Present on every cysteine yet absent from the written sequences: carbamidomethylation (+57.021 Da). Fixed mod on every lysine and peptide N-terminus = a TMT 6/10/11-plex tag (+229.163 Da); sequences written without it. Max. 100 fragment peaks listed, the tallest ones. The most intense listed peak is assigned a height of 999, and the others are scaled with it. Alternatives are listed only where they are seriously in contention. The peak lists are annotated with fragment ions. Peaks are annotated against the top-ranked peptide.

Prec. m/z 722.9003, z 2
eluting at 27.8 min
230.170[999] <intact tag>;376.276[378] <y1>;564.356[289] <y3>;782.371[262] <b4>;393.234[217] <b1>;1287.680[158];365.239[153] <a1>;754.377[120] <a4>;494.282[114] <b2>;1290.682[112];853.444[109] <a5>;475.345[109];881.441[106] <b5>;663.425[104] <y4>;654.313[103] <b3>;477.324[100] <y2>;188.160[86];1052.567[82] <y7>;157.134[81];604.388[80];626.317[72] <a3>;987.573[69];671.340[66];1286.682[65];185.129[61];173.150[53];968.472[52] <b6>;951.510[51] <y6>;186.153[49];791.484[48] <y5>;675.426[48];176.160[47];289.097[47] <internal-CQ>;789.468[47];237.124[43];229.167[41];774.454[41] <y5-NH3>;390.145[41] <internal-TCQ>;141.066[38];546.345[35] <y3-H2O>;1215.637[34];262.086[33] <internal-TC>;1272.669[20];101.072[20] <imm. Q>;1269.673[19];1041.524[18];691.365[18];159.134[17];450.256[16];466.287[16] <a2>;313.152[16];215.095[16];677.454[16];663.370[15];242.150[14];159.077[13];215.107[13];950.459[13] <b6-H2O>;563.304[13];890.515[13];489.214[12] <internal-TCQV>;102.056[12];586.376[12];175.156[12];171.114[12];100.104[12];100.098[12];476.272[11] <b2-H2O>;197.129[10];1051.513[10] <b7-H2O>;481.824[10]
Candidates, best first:
- YTCQVSTK, very high, 99%
Modified residues: only the fixed ones
Monoisotopic mass: 1443.7797 Da
Intensity explained: 69%
Backbone bonds with an ion: 7 of 7
Species: Mus musculus

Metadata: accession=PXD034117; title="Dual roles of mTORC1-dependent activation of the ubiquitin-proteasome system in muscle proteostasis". organism=Mus musculus. Recorded for this sample: material: skeletal muscle. Protein digestion was performed with trypsin. Analysis was carried out on Q Exactive HF.